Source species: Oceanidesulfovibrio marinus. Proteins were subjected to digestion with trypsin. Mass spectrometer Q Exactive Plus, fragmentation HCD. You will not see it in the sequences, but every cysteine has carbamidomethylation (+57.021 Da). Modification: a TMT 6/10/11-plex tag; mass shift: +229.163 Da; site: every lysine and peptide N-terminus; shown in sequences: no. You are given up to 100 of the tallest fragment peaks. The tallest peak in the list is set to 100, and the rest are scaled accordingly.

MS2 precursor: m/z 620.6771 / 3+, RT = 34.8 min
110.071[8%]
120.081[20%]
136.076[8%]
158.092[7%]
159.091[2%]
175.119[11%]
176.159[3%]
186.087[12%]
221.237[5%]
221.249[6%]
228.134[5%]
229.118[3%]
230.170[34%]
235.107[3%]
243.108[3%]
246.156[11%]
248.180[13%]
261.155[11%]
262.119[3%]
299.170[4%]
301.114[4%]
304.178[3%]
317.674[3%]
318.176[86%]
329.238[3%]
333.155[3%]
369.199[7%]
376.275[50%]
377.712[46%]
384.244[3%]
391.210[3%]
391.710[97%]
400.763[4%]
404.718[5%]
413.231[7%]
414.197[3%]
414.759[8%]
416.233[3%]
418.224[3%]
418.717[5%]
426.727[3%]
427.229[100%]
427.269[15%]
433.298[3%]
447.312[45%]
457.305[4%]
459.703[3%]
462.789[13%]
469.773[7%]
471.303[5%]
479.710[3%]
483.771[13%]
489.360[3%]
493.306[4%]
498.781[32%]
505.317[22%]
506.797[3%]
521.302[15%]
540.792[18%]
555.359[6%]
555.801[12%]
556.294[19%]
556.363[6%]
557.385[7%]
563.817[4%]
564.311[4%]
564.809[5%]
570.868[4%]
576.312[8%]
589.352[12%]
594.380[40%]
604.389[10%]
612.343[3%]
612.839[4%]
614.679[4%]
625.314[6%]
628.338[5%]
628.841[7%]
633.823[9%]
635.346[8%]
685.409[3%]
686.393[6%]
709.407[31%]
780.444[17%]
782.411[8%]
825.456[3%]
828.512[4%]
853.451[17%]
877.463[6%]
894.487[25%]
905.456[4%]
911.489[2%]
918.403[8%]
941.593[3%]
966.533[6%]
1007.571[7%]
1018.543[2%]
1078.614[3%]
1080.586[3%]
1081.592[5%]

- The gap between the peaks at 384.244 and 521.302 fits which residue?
  Observed difference: 137.058. Matching residue: histidine (H). Residue mass: 137.059.

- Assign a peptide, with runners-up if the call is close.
  PGHNFAINADFAK
P(correct): 0.99

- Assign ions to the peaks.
  110.071 [H immonium]; 120.081 [F immonium]; 158.092 [int(NA-CO)]; 186.087 [int(NA)]; 228.134 [int(IN)]; 230.170 [cleaved tag]; 261.155 [b3++]; 262.119 [int(NF)]; 299.170 [int(AIN)]; 301.114 [int(NAD)]; 318.176 [b4++]; 333.155 [int(NFA)]; 376.275 [y1]; 384.244 [b2]; 391.710 [b5++]; 414.197 [int(INAD)]; 418.224 [b6-H2O++]; 418.717 [b6-NH3++]; 427.229 [b6++]; 447.312 [y2]; 483.771 [b7++]; 493.306 [a3]; 521.302 [b3]; 540.792 [b8++]; 576.312 [b9++]; 594.380 [y3]; 614.679 [p-H2O+++]; 625.314 [b10-NH3++]; 633.823 [b10++]; 635.346 [b4]; 709.407 [y4]; 780.444 [y5]; 782.411 [b5]; 825.456 [a6]; 853.451 [b6]; 877.463 [y6-NH3]; 894.487 [y6]; 966.533 [b7]; 1007.571 [y7]; 1078.614 [y8]; 1080.586 [b8]